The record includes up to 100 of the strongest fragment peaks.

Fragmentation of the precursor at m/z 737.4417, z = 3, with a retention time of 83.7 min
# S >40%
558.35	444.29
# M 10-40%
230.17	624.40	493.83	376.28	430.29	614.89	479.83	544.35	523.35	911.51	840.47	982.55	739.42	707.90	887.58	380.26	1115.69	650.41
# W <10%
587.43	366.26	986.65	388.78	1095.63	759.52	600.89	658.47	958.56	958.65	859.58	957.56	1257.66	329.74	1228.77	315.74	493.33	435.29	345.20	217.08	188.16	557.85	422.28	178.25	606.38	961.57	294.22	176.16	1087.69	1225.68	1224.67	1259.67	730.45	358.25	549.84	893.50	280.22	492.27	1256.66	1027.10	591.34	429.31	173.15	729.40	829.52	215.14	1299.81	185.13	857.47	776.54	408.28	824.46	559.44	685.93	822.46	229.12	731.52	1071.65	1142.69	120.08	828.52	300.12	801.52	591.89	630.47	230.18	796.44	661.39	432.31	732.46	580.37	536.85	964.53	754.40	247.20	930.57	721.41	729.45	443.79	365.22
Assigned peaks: 376.28 is y1, 523.35 is y2, 624.40 is y3, 739.42 is y4, 840.47 is y5, 911.51 is y6, 982.55 is y7, 1095.63 is y8, 1224.67 is y9, 587.43 is b1, 294.22 is b1(2+), 658.47 is b2, 329.74 is b2(2+), 759.52 is b3, 380.26 is b3(2+), 887.58 is b4, 444.29 is b4(2+), 986.65 is b5, 493.83 is b5(2+), 1115.69 is b6, 558.35 is b6(2+), 1228.77 is b7, 614.89 is b7(2+), 1299.81 is b8, 650.41 is b8(2+), 685.93 is b9(2+), 606.38 is y3-H2O, 721.41 is y4-H2O, 822.46 is y5-H2O, 893.50 is y6-H2O, 964.53 is y7-H2O, 435.29 is b4-H2O(2+), 549.84 is b6-NH3(2+), 559.44 is a1, 630.47 is a2, 731.52 is a3, 859.58 is a4, 958.65 is a5, 1087.69 is a6, 185.13 is int. LA, 217.08 is int. TD, 229.12 is int. VE, 120.08 is imm F, 230.17 is cleaved tag, 1225.68 is y9 M+1
Candidate: [TMT6plex]-K[TMT6plex]ATQVELAATDTFK[TMT6plex] 99%
Modified residues: a TMT 6/10/11-plex tag on the N-terminus, a TMT 6/10/11-plex tag on K1 and a TMT 6/10/11-plex tag on K14 | Formula: C91[13C]12H171N20[15N]3O29 | Calculated mass: 2209.2927 Da | Error: +4.8 ppm | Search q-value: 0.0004 | Source protein: Phosphate propanoyltransferase (Dhaf_4034, B8FT28) | Protein's organism: Desulfitobacterium hafniense | Stretches of unproven order: none

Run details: Organism(s): Desulfitobacterium hafniense DCB-2. Experimental condition: strain: DCB-2; material: cells; extract: OFF-Gel peptide fraction; fraction: 06. Enzyme: trypsin. These are HCD spectra acquired on Orbitrap Fusion Lumos.